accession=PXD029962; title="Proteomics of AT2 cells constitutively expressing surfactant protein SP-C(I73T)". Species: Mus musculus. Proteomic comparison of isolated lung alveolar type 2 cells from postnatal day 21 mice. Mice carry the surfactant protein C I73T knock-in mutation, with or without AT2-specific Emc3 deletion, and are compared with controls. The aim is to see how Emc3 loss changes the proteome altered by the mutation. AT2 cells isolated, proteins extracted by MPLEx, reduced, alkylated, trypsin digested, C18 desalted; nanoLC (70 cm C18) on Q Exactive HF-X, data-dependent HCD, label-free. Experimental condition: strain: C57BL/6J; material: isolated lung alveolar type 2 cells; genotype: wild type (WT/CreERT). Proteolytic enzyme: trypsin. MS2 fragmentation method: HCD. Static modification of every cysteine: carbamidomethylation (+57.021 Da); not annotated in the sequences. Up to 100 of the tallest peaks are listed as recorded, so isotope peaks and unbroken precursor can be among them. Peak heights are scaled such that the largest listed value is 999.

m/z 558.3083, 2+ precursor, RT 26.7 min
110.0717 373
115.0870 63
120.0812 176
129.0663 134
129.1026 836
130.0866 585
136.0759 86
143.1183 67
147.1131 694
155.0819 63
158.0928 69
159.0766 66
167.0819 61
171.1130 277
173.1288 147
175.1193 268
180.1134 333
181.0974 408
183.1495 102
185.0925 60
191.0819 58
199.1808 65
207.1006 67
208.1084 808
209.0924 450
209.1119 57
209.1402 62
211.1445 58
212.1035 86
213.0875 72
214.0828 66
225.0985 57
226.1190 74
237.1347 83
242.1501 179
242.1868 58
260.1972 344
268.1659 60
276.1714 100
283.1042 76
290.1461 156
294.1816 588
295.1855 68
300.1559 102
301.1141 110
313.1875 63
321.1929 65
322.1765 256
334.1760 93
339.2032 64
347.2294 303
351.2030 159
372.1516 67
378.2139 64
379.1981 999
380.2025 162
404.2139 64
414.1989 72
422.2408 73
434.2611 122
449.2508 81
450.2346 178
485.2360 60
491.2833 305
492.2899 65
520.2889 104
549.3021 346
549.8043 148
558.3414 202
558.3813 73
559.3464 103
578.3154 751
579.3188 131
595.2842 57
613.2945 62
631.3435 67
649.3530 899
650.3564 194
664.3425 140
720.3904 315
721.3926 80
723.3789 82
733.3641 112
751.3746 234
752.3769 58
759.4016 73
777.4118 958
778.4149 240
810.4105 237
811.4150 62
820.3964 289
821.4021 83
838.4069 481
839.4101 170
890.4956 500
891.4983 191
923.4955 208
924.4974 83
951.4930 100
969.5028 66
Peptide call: QPLGAASGSSLK
Conf.: almost certain, 99%
Mods: none; Formula: C47H82N14O17; Precursor error: +3.4 ppm; Matched intensity: 69%; Bond coverage: 10 of 11; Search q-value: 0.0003; Precursor neutral mass: 1114.602 Da; Residues whose order the peaks leave open: Q1-P2
Identified fragments: 129.0663 = GA internal; 129.1026 = y1-H2O; 130.0866 = y1-NH3; 143.1183 = LG-CO internal; 147.1131 = y1; 159.0766 = AS internal; 171.1130 = LG internal; 183.1495 = PL-CO internal; 208.1084 = b2-H2O; 209.0924 = b2-NH3; 209.1119 = b2-H2O isotope; 211.1445 = PL internal; 226.1190 = b2; 242.1501 = LGA internal; 242.1868 = y2-H2O; 260.1972 = y2; 268.1659 = PLG internal; 313.1875 = LGAA internal; 321.1929 = b3-H2O; 322.1765 = b3-NH3; 339.2032 = b3; 347.2294 = y3; 378.2139 = b4-H2O; 379.1981 = b4-NH3; 380.2025 = b4-NH3 isotope; 434.2611 = y4; 449.2508 = b5-H2O; 450.2346 = b5-NH3; 491.2833 = y5; 492.2899 = y5 isotope; 520.2889 = b6-H2O; 549.3021 = precursor-H2O²⁺; 549.8043 = precursor-H2O²⁺ isotope; 578.3154 = y6; 579.3188 = y6 isotope; 631.3435 = y7-H2O; 649.3530 = y7; 650.3564 = y7 isotope; 664.3425 = b8-H2O; 720.3904 = y8; 721.3926 = y8 isotope; 751.3746 = b9-H2O; 752.3769 = b9-H2O isotope; 759.4016 = y9-H2O; 777.4118 = y9; 778.4149 = y9 isotope; 838.4069 = b10-H2O; 839.4101 = b10-H2O isotope; 890.4956 = y10; 891.4983 = y10 isotope; 951.4930 = b11-H2O; 969.5028 = b11